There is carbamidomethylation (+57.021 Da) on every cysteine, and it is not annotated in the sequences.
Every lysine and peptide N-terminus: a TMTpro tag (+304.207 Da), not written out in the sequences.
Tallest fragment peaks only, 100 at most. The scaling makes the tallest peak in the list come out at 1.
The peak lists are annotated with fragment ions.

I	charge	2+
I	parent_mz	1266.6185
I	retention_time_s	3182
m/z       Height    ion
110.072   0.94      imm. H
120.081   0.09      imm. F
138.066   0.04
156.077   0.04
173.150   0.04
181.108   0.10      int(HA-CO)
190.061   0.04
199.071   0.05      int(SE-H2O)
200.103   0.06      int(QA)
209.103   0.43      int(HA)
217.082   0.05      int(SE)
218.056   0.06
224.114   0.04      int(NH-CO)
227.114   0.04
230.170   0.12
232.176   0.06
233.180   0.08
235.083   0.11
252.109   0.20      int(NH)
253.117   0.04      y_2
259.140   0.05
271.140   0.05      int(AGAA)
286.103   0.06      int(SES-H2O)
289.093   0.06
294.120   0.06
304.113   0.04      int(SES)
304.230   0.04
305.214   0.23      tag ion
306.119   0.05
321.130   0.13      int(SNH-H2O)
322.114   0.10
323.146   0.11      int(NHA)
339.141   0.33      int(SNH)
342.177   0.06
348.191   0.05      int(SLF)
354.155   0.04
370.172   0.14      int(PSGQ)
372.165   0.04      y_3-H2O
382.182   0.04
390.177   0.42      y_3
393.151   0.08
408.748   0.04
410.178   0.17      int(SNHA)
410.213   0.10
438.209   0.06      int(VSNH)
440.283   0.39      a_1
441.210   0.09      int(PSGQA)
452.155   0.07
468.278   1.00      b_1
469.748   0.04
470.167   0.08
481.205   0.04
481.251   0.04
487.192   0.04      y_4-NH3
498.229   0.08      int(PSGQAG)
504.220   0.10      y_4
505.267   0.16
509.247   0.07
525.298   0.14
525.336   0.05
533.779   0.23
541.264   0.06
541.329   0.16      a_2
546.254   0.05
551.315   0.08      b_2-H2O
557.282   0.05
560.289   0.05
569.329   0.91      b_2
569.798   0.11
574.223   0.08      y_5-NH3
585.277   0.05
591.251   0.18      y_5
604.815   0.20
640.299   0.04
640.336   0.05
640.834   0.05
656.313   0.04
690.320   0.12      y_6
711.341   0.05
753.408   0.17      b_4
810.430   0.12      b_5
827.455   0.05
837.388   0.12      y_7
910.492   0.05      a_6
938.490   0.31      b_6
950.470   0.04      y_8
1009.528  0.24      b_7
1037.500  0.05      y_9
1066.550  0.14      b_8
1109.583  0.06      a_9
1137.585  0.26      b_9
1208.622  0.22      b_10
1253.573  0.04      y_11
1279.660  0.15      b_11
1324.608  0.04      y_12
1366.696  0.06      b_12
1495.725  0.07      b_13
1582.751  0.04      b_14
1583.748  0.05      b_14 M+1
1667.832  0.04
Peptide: YTPSGQAGAAASESLFVSNHAY
P(correct): 0.99
Mods: only the fixed ones
Monoisotopic mass: 2531.2253 Da
Backbone bonds with an ion: 19 of 21
Source protein: Fructose-bisphosphate aldolase A (ALDOA, P04075)
Protein positions: 343-364
Taxon: Homo sapiens
Observed mass: 2531.222 Da

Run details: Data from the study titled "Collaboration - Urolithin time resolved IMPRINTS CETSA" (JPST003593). The origin of the sample is Homo sapiens. Recorded for this sample: strain: HEK293; material: cells; fraction: 8. Proteins were subjected to digestion with trypsin. Instrument: Q Exactive, HCD.